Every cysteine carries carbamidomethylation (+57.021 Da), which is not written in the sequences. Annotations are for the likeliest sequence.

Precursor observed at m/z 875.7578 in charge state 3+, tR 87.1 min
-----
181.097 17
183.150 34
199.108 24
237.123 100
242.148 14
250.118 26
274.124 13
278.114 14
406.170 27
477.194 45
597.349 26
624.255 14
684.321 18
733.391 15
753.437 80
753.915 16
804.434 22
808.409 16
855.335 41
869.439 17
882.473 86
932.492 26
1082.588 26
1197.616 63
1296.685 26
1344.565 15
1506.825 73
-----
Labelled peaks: y5 597.349 | y7 753.437 | y8 882.473 | y10 1082.588 | y11 1197.616 | y12 1296.685 | y14 1506.825 | y14++ 753.915 | y16++ 869.439 | a2 237.123 | int PT-H2O 181.097 | int PT 199.108 | int PTYD 477.194
Candidate: TYPTYDFACPIVDSIEGVTHALR
Estimated confidence: probable, 90%
Close rivals: n/a
Elemental formula: C118H177N29O37S | Error: -2.5 ppm | Source protein: glutamate--tRNA ligase (DPMN_099583, A0A9D4LF73) | Protein positions: 377-399 | Measured neutral mass: 2624.252 Da

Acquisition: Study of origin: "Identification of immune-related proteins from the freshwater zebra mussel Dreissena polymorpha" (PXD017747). Sampled organism(s): Dreissena polymorpha. The protease here was trypsin. The mass spectrometer was Q Exactive HF.